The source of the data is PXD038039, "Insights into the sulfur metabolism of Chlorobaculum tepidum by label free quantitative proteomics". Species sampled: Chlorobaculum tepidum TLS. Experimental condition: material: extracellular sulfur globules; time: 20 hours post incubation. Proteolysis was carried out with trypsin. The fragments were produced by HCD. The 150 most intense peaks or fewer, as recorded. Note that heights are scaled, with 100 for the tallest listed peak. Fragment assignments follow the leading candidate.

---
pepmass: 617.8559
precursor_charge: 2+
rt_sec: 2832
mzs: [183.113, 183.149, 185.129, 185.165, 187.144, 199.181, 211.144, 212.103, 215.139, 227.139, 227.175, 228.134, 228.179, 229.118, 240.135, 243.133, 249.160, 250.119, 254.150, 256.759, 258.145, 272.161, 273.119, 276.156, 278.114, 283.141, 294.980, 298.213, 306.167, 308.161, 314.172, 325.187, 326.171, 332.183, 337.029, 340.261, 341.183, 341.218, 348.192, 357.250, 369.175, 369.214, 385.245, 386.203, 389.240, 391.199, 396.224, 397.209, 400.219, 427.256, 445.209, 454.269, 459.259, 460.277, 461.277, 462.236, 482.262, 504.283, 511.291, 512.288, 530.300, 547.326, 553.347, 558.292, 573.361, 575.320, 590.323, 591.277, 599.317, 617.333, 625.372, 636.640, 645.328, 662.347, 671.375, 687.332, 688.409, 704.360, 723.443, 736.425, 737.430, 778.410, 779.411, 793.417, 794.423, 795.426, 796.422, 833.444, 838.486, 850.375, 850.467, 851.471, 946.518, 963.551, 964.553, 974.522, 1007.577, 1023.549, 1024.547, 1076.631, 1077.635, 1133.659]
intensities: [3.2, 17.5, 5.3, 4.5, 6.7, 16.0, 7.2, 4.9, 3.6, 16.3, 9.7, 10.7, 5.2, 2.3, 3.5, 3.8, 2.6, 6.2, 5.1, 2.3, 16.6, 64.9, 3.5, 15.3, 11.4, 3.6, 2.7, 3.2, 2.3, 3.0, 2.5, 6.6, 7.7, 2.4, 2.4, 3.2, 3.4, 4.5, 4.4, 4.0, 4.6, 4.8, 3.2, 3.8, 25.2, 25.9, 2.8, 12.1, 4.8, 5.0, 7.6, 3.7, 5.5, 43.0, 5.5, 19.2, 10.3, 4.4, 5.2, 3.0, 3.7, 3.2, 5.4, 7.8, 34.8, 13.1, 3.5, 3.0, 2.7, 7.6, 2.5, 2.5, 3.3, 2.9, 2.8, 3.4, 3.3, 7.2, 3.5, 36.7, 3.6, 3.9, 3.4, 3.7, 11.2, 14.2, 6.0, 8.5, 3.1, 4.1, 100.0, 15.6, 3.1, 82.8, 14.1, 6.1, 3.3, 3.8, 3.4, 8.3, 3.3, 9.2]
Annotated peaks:
276.156 y2 +EK
389.240 y3 +L
460.277 y4 +A
573.361 y5 +L
736.425 y6 +Y
850.467 y7 +N
963.551 y8 +L
1076.631 y9 +L
1133.659 y10 +G
272.161 b3 +TGL
385.245 b4 +L
662.347 b6 +NY
258.145 y2-H2O
833.444 y7-NH3
946.518 y8-NH3
254.150 b3-H2O
482.262 b5-NH3
645.328 b6-NH3
357.250 a4
185.129 int. LA
199.181 int. LL-CO
215.139 int. LE-CO
227.175 int. LL
228.134 int. LN
243.133 int. LE
250.119 int. NY-CO
278.114 int. NY
298.213 int. LAL
314.172 int. ALE
341.218 int. LLN
348.192 int. YLA
391.199 int. LNY
427.256 int. LALE
461.277 int. YLAL
462.236 int. NYLA
504.283 int. LLNY
737.430 y6 isotope
851.471 y7 isotope
964.553 y8 isotope
1077.635 y9 isotope
Proposed sequence: TGLLNYLALEK
Confidence: high
Modifications: none | Chemical formula: C57H95N13O17 | Calculated mass: 1233.6969 Da | Mass error: +0.3 ppm | Bond coverage: 9 of 10 | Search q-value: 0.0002 | Neutral mass: 1233.697 Da